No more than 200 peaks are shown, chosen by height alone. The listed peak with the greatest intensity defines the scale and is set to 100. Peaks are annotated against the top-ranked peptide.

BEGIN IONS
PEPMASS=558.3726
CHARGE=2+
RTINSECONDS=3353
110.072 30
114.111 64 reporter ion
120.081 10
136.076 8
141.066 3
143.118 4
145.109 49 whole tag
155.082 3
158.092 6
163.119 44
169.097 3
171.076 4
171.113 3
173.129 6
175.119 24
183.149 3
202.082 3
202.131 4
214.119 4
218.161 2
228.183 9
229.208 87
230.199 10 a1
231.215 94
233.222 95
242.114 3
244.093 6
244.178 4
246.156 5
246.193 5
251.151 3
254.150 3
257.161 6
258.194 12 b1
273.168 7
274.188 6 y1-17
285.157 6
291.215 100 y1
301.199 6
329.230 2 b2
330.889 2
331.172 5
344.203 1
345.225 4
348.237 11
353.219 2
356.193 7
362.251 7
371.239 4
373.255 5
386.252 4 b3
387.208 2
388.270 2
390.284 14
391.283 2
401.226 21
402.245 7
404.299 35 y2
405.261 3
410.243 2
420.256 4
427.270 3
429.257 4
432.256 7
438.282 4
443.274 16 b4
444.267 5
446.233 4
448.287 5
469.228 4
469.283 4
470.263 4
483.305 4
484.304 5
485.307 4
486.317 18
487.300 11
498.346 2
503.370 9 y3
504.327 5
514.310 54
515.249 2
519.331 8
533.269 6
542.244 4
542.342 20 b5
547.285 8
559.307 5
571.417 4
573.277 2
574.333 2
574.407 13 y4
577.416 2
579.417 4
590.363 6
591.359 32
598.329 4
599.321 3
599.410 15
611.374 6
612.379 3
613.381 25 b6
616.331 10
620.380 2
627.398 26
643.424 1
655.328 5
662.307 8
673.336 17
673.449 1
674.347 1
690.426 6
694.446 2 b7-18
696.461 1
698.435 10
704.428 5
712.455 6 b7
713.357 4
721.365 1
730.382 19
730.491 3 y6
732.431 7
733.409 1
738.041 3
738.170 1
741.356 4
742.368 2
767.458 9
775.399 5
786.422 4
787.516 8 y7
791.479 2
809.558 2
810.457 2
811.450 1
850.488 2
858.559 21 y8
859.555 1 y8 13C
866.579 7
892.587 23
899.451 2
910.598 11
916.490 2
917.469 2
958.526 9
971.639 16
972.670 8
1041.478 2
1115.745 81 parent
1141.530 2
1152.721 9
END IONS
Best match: [iTRAQ4plex]-LAGGVAVIK[iTRAQ4plex]
Match confidence: almost certain, 99%
Error: -1.0 ppm
Share of listed intensity explained: 30%
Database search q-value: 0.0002
Order not fixed by the main ion series: none

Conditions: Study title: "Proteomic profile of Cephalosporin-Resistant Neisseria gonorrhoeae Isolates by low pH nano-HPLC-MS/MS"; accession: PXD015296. Material from Neisseria gonorrhoeae was analysed. Cells grown 20 h on GC agar, lysed in urea/SDS with sonication, reduced, alkylated, acetone-precipitated, trypsin-digested, iTRAQ 4plex labelled and pooled; high-pH RP fractionation into 12 fractions; nano-LC C18 on Q Exactive. Recorded for this sample: material: cells; medium: GC agar; time: 20 h growth; extract: whole-cell lysate, tryptic peptides; itraq channels: reference strain ATCC 49226 (114) and three cephalosporin-resistant clinical isolates (115, 116, 117). Digestion: trypsin. Run on Q Exactive.